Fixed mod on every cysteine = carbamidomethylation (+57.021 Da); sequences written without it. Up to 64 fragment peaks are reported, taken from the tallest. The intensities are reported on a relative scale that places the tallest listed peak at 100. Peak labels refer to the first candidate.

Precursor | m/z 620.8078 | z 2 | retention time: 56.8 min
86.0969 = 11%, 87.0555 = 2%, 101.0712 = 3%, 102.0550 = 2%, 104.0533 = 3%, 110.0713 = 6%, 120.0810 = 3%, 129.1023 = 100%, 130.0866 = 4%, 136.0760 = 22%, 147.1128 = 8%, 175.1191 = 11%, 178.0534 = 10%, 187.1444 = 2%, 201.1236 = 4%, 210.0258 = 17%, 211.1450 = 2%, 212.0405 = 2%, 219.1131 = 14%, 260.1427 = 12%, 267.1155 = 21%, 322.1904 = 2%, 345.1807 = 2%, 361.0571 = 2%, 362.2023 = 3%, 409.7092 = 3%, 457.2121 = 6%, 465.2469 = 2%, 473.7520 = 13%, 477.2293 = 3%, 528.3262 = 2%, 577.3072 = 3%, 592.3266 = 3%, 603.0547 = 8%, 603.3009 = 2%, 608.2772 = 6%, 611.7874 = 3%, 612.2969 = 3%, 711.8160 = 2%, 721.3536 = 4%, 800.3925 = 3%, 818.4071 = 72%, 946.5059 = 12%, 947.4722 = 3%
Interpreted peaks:
147.1128 → y1
362.2023 → y3
477.2293 → y4
608.2772 → y5
721.3536 → y6
818.4071 → y7
409.7092 → y7^2+
946.5059 → y8
473.7520 → y8^2+
129.1023 → y1-H2O
130.0866 → y1-NH3
345.1807 → y3-NH3
800.3925 → y7-H2O
465.2469 → y8-NH3^2+
267.1155 → a2
612.2969 → parent-NH3^2+
211.1450 → internal-PL
260.1427 → internal-MK
457.2121 → internal-PLMD
86.0969 → L/I immonium
101.0712 → Q immonium
104.0533 → M immonium
136.0760 → Y immonium
Possible peptides:
1. YMKPLMDQSK - 0.99
Modifications: none | Molecular formula: C54H89N13O16S2 | Monoisotopic mass: 1239.5992 Da | Precursor mass error: +1.5 ppm | Bond coverage: 7 of 9 | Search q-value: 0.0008 | Protein match: Small ribosomal subunit protein uS9m (mRpS9, Q8SXF0) | Species: Drosophila melanogaster | Residues whose order the peaks leave open: Y1-M2, Q8-S9

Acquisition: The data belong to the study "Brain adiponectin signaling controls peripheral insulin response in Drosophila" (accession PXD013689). The sample comes from Drosophila melanogaster. Experimental condition: material: whole larvae lysate; extract: anti-Myc immunoprecipitation. Peptides were produced with trypsin as the protease. Acquisition instrument: Q Exactive.